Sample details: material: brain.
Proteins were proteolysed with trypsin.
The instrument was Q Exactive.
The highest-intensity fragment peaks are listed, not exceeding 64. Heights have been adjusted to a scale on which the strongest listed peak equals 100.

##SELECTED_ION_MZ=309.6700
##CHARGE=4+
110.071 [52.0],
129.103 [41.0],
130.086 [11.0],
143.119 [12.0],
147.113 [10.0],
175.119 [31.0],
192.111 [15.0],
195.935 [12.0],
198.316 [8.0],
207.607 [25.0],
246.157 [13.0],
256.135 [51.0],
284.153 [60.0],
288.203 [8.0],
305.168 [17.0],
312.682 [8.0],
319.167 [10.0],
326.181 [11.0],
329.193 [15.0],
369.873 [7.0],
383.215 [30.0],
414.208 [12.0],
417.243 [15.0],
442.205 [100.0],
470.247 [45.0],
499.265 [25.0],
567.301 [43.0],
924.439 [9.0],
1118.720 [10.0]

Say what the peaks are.
175.119  y1
246.157  y2
383.215  y3
192.111  y3^2+
470.247  y4
567.301  y5
284.153  y5^2+
369.873  y10^3+
442.205  b4-NH3
326.181  b6-H2O^2+
305.168  precursor-H2O^4+
110.071  imm. H

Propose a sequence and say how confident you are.
QSRSPLPSHAR
P(correct): 99%